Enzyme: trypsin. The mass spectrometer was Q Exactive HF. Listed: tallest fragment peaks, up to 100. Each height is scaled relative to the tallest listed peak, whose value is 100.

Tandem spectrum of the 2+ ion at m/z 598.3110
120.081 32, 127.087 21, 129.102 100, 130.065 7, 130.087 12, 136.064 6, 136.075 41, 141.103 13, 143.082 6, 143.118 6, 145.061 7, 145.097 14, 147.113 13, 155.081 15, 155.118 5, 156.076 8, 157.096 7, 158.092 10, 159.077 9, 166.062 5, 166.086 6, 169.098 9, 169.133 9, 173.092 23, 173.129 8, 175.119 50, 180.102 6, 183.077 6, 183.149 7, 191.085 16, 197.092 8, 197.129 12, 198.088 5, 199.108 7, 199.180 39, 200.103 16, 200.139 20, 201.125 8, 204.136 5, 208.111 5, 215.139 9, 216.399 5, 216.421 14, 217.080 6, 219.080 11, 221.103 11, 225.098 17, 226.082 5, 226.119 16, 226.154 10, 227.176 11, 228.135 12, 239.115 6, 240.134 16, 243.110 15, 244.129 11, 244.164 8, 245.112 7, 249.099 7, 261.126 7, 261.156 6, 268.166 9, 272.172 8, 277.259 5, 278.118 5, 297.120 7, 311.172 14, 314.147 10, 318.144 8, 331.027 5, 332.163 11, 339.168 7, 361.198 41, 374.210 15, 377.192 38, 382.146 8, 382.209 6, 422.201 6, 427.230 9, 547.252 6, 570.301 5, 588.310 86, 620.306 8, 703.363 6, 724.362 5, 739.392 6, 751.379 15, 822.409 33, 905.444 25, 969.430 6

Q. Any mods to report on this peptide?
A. Yes: oxidation on M3.

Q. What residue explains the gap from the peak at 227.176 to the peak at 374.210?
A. The match is methionine (M) with oxidation: gap 147.034, residue mass 147.035.

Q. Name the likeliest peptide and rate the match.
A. LIM(ox)AYPASTGR (0.98)

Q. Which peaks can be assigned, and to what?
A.
Imm-Y: 136.075
y1-NH3: 158.092
y1: 175.119
a2: 199.180
b2: 227.176
IM(ox)A internal: 332.163
b3: 374.210
M(ox)AY internal: 382.146
y6-H2O: 570.301
y6: 588.310
y7: 751.379
y8: 822.409
y9-CH4SO: 905.444

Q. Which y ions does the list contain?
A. y1, y6, y7 and y8.

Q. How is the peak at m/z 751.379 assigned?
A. That peak, m/z 751.379, is y7: the last 7 residues (YPASTGR), charge 1+.

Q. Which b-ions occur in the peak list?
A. b2 and b3.

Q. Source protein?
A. Mitochondrial peroxiredoxin Prx1, putative (AFUA_4G08580, Q4WPA3, Aspergillus fumigatus), residues 148 to 158 (other genes whose proteins hold it: 1).